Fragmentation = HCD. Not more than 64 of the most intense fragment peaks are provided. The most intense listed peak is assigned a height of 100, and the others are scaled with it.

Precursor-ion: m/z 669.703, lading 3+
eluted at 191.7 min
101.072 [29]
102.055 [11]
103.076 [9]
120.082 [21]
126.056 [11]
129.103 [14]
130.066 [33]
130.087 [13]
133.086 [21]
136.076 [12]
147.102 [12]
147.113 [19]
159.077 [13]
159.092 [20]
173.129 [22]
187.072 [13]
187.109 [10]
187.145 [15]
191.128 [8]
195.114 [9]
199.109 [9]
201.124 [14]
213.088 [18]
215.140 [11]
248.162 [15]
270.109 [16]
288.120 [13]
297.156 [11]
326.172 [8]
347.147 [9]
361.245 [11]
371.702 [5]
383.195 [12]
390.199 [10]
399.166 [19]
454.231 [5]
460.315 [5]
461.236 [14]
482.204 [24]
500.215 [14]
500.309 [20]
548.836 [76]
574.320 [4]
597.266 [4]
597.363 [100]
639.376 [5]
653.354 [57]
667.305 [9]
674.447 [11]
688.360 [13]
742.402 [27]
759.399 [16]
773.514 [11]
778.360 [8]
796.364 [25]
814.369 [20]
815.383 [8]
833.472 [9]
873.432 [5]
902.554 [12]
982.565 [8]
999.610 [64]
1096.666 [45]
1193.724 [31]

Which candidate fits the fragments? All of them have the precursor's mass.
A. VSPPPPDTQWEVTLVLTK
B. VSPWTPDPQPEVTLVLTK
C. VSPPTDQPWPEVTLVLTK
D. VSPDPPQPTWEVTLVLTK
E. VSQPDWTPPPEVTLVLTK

E, sequence VSQPDWTPPPEVTLVLTK. Totals of matched b and y ions: 8 for A, 10 for B, 10 for C, 8 for D and 15 for E.

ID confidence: 0.99
Peak labels:
101.072 → immonium Q
102.055 → immonium E
129.103 → y1-H2O
130.087 → y1-NH3
147.113 → y1
159.092 → immonium W
173.129 → internal VT-CO
187.109 → b2
187.145 → internal TL-CO
195.114 → internal PP
199.109 → internal TP
201.124 → internal VT
213.088 → internal PD
215.140 → internal TL
248.162 → y2
297.156 → b3-H2O
326.172 → internal PEV
361.245 → y3
399.166 → internal PDW
460.315 → y4
500.215 → internal PDWT
500.309 → y9^2
548.836 → y10^2
597.266 → internal PDWTP
597.363 → y11^2
639.376 → y12-NH3^2
674.447 → y6
773.514 → y7
796.364 → b7-H2O
814.369 → b7
902.554 → y8
999.610 → y9
1096.666 → y10
1193.724 → y11